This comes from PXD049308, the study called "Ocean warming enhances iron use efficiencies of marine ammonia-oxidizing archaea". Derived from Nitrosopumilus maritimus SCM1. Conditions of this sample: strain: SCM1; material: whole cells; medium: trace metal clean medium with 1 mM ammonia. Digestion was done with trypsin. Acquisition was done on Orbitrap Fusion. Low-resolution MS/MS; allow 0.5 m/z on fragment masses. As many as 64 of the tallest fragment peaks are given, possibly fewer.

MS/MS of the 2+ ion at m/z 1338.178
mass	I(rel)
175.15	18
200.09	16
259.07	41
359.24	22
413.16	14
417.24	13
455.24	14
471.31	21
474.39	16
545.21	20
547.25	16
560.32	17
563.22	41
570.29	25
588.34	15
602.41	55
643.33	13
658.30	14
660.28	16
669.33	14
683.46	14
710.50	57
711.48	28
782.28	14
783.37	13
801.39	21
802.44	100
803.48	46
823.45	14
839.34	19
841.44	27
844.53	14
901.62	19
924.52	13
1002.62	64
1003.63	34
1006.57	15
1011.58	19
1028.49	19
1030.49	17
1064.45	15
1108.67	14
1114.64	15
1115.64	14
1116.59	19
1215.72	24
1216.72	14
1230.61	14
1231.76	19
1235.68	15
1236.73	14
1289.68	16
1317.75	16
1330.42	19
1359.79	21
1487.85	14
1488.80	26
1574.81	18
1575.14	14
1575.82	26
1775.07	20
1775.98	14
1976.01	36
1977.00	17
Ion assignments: {"802.44": "y_7+", "1002.62": "y_9+", "602.41": "y_5+", "803.48": "y_7+ isotope", "1003.63": "y_9+ isotope", "570.29": "b_7-H2O+", "359.24": "y_3+", "1359.79": "y_12+", "901.62": "y_8+", "175.15": "y_1+", "1574.81": "y_14+", "560.32": "a_7+", "474.39": "y_4+", "588.34": "b_7+", "683.46": "b_8-H2O+", "1230.61": "y_11+", "1487.85": "y_13+", "844.53": "y_15++"}
Proposed sequence: VSGGSSIIGDDLSQEDITVSIQDAIR (99%)
PTMs: none
Formula: C111H187N31O45
Matched intensity: 37%
Protein match: Fructose-bisphosphate aldolase (Nmar_1078, A9A4J6)
Species: Nitrosopumilus maritimus